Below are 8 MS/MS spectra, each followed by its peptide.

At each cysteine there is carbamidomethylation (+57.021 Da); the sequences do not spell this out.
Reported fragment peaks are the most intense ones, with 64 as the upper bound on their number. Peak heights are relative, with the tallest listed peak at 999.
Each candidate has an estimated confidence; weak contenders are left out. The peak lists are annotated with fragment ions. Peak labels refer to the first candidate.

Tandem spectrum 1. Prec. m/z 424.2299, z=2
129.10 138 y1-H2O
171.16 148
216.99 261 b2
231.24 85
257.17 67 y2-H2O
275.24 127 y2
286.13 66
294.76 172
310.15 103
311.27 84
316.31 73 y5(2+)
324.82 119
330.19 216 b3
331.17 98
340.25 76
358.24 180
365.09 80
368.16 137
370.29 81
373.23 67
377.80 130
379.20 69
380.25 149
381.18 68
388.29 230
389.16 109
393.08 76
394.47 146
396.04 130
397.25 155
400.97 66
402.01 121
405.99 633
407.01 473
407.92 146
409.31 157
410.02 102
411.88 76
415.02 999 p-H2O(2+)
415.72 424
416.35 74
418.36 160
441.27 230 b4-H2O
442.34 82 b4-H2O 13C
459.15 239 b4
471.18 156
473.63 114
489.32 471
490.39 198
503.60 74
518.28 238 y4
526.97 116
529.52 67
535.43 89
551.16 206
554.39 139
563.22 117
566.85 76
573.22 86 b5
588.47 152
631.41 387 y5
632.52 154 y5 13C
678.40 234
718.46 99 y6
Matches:
  ESLENKK: very strong
Chemical formula: C35H62N10O14; Explained intensity: 31%; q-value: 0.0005; Source protein: Voltage-dependent L-type calcium channel subunit alpha (CACNA1D, A0A8C0PHV9); Protein positions: 781-787

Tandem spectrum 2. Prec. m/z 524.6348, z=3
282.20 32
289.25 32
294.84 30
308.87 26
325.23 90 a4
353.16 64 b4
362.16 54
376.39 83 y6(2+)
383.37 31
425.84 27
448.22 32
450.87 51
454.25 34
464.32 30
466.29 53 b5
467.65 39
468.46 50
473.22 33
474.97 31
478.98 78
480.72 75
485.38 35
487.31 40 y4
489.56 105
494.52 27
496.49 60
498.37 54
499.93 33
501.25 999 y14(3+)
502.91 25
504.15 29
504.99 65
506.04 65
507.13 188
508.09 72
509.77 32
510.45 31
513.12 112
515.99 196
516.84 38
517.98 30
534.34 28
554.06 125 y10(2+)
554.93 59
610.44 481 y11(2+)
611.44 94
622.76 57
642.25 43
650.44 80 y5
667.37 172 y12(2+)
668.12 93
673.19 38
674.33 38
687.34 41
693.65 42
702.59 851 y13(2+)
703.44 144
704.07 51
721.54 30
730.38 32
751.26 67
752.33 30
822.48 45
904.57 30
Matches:
  APALLNAAVTYSKPR: very strong
Chemical formula: C71H118N20O20; Explained intensity: 52%; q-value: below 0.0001

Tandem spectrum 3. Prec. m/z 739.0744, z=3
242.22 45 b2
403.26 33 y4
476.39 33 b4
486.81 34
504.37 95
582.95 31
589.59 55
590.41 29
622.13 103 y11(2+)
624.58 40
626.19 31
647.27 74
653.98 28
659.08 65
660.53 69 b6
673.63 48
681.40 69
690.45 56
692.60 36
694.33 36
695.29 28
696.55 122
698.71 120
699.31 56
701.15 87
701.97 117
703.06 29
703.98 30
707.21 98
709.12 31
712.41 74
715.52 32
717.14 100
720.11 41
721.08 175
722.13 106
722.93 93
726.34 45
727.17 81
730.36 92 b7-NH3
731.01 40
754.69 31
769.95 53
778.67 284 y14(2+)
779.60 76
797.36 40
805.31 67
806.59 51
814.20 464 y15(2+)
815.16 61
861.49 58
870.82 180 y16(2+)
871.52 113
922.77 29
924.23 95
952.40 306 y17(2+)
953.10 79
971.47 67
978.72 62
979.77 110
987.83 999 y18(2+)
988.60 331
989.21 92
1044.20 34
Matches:
  LKAYLASPEHVNRPVHGAQK: strong
Chemical formula: C99H159N31O27; Explained intensity: 41%; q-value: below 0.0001

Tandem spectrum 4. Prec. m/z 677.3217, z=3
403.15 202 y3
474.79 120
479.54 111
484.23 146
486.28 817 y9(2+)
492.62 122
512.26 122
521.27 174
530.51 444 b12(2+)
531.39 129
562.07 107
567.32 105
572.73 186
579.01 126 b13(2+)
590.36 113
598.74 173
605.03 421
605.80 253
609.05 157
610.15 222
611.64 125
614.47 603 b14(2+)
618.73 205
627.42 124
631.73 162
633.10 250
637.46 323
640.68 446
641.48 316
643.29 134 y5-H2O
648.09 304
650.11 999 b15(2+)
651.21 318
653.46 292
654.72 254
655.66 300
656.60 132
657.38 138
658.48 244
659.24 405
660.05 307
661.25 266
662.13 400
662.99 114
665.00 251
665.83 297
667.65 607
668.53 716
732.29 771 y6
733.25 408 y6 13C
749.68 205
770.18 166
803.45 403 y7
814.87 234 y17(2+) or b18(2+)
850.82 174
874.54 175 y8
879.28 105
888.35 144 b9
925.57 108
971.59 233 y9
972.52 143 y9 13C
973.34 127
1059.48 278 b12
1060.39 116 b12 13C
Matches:
  TGSRPSSQSGGGPAAAEEEVR: strong
Chemical formula: C80H132N28O34; Explained intensity: 36%; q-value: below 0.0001

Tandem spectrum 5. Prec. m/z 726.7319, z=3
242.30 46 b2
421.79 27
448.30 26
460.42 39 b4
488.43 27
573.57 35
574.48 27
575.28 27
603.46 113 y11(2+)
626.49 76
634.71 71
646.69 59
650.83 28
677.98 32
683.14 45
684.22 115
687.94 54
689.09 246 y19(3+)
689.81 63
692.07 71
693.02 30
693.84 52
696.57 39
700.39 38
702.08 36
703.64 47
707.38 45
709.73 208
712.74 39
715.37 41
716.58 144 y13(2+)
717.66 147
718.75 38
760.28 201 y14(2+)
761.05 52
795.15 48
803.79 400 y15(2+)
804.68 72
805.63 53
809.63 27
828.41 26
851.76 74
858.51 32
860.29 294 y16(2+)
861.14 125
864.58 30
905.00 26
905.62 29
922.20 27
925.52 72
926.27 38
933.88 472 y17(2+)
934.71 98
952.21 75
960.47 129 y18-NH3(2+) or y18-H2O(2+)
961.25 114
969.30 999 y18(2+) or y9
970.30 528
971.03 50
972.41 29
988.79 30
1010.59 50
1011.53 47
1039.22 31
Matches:
  LKAFLSSPEHVNRPINGNGK: strong
Chemical formula: C96H156N30O28; Explained intensity: 48%; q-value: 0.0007

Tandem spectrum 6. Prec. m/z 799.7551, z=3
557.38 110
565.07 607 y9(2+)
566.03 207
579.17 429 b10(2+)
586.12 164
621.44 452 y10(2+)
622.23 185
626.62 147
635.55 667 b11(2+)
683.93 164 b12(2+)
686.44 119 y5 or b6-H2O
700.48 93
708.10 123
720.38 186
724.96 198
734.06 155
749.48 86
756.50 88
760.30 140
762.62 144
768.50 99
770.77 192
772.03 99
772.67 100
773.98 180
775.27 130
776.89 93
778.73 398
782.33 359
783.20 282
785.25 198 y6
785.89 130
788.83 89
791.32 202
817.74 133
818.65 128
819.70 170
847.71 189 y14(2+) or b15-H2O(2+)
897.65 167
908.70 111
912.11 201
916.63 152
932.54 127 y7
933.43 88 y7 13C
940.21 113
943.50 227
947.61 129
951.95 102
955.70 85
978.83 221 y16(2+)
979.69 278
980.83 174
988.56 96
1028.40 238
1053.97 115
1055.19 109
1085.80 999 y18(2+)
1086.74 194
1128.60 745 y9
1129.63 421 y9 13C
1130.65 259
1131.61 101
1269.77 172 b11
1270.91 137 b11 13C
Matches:
  VKDVYVVTDHIPVFVTM[+15.9949]YQK: very strong
Chemical formula: C112H173N25O31S; Explained intensity: 43%; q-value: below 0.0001; Source protein: Transmembrane glycoprotein NMB (LOC119868892, A0A8C0PKR3); Protein positions: 266-285

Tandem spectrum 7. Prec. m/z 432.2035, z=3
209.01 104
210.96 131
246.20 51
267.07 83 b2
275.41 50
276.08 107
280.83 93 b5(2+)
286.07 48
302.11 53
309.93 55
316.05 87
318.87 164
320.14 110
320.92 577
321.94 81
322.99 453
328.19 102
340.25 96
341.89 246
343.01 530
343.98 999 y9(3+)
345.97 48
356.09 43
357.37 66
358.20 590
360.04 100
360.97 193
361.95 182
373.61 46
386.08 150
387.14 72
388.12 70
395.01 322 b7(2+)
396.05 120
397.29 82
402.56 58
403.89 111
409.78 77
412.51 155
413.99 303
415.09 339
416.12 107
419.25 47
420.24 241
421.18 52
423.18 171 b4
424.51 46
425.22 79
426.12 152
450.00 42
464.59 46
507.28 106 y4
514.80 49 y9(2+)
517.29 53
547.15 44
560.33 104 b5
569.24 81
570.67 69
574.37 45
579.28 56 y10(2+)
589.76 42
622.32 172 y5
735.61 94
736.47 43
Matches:
  HEVGHIDNSMR: strong
Chemical formula: C52H83N19O18S; Explained intensity: 23%; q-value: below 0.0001

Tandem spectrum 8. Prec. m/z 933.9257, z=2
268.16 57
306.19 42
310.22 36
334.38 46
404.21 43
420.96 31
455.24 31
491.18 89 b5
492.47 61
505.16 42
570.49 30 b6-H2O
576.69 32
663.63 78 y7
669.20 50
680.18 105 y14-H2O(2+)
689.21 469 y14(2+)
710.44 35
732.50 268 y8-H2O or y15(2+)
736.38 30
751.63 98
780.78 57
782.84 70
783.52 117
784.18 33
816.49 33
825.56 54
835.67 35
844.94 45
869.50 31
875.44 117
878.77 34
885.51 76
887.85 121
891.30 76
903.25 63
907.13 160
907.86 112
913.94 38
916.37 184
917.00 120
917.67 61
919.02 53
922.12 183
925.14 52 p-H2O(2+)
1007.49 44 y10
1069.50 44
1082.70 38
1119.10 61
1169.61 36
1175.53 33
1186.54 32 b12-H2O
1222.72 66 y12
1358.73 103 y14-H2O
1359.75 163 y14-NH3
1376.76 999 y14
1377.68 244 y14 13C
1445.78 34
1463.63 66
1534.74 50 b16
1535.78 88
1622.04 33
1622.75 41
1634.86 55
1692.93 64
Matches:
  SSQTSPGTNEQSSATASAR: very strong
Chemical formula: C71H119N25O34; Explained intensity: 47%; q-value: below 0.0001; Source protein: General vesicular transport factor p115 (USO1, A0A8C0RKH7); Protein positions: 776-794

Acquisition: Sample organism: Canis lupus familiaris. Recorded for this sample: treatment: GST-galectin 8 pull-down; extract: apical biotinylation and two-step affinity purification. Proteins were cut into peptides with trypsin. The fragmentation method was CID, and the measurements were made on LTQ Orbitrap Elite. Fragment masses are of low resolution, good to about 0.5 m/z.